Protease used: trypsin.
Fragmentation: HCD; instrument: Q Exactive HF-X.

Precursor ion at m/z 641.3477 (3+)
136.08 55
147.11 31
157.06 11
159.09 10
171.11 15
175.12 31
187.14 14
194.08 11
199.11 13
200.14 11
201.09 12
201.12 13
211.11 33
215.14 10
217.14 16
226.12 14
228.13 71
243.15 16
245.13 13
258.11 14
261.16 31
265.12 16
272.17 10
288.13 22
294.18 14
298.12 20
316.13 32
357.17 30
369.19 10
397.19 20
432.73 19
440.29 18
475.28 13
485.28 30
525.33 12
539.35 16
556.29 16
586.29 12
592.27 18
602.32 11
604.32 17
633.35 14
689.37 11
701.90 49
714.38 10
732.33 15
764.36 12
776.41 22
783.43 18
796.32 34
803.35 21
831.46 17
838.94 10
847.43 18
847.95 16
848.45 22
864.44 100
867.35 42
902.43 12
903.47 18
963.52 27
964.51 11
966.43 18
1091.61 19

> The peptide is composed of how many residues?
Residues: 16.

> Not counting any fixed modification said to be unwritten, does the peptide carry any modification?
No reportable modification.

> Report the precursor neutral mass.
Subtract 1.00728 from the m/z and multiply the result by 3: 1921.021 Da.

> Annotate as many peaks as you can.
147.11: y1, 261.16: y2, 475.28: y4, 604.32: y5, 864.44: y7, 432.73: y7^2, 963.52: y8, 1091.61: y9, 701.90: y12^2, 783.43: y13^2, 847.95: y14^2, 228.13: b2, 357.17: b3, 243.15: y2-18, 847.43: y7-17, 838.94: y14-18^2, 903.47: y15-17^2, 211.11: b2-17, 200.14: a2, 171.11: internal PT-28, 187.14: internal TL-28, 199.11: internal PT, 215.14: internal TL, 258.11: internal QE, 440.29: internal PTLK, 539.35: internal PTLKV, 136.08: imm Y, 848.45: y14^2 13C

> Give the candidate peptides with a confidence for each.
VQEYPTLKVPYETLNK
Reliability: confident, 99%

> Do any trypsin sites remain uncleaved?
Missed cleavage count: 1; located after K8.

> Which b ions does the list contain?
b2 and b3.